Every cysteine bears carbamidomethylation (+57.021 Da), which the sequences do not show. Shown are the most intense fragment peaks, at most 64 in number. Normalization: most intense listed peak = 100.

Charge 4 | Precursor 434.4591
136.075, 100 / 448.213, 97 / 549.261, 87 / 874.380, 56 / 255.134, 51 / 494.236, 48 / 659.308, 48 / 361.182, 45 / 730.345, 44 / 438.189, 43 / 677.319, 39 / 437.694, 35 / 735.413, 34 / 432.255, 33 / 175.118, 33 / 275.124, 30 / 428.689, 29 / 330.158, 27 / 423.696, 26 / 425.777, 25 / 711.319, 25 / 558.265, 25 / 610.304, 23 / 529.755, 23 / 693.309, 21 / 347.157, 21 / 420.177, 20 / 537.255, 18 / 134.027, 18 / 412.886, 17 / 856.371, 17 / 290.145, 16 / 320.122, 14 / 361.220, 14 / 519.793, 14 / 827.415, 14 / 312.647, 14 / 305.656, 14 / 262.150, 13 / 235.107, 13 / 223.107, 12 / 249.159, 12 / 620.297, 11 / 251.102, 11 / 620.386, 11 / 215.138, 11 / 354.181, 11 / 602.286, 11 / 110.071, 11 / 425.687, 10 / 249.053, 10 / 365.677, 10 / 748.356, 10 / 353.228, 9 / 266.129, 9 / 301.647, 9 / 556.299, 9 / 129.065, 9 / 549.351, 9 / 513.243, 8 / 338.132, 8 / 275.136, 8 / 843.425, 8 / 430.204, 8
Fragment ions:
175.118  y1
290.145  y2
361.182  y3
448.213  y4
549.261  y5
275.136  y5^2
620.297  y6
677.319  y7
748.356  y8
275.124  b2
438.189  b3
537.255  b4
312.647  b5^2
711.319  b6
874.380  b7
437.694  b7^2
494.236  b8^2
529.755  b9^2
558.265  b10^2
266.129  y5-18^2
602.286  y6-18
301.647  y6-18^2
659.308  y7-18
330.158  y7-18^2
730.345  y8-18
365.677  y8-18^2
843.425  y9-18
420.177  b3-18
693.309  b6-18
347.157  b6-18^2
856.371  b7-18
428.689  b7-18^2
430.204  precursor-17^4
129.065  AG internal
223.107  SY-28 internal
251.102  SY internal
320.122  SSY-18 internal
338.132  SSY internal
110.071  imm. H
136.075  imm. Y
ID: HHYVSSYLAGATSADR
Probability: 0.99
Elemental formula: C75H111N23O25; Intensity explained: 73%; Backbone bonds with an ion: 14 of 15; Neutral mass: 1733.807 Da; Residues whose order the peaks leave open: none

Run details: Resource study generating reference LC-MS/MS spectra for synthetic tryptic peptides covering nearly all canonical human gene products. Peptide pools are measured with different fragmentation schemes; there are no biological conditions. The sample: run type: standard. Fragmentation by HCD. The sample consists of synthetic peptides.